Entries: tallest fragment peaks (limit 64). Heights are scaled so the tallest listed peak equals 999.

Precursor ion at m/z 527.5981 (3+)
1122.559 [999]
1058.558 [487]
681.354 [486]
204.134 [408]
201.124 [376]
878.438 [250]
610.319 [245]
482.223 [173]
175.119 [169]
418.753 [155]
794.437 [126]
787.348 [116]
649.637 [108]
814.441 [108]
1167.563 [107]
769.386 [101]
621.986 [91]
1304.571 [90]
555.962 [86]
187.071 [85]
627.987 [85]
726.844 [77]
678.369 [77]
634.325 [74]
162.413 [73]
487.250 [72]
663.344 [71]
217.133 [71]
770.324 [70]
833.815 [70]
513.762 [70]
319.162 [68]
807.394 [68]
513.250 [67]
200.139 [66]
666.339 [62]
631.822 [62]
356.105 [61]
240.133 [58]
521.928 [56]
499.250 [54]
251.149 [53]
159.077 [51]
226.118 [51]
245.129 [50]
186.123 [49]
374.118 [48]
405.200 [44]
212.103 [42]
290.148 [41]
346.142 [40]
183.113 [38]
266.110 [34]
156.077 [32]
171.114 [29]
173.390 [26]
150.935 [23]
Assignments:
m/z 204.134: y2
m/z 319.162: y3
m/z 482.223: y4
m/z 610.319: y5
m/z 681.354: y6
m/z 794.437: y7
m/z 1167.563: y10
m/z 726.844: y13 2+
m/z 787.348: b7
m/z 631.822: b11 2+
m/z 186.123: y2-H2O
m/z 663.344: y6-H2O
m/z 226.118: b2-H2O
m/z 770.324: b7-NH3
m/z 521.928: p-NH3 3+
m/z 374.118: int DEE
Proposed peptide: KDGIDEEIAKYDGK
Confidence in the match: confident
Modified residues: none | Elemental formula: C68H109N17O26 | Calculated monoisotopic mass: 1579.7730 Da | Matched intensity: 32% | Cleavages seen: 8 of 13 | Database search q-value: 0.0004 | Source protein: Calnexin (LOC113113486, A0A6P6QPK8) | Location: 97-110

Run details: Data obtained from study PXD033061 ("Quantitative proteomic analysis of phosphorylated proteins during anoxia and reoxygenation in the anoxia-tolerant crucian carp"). Derived from Carassius carassius. Cleavage enzyme: trypsin. Mass spectrometer used: Q Exactive.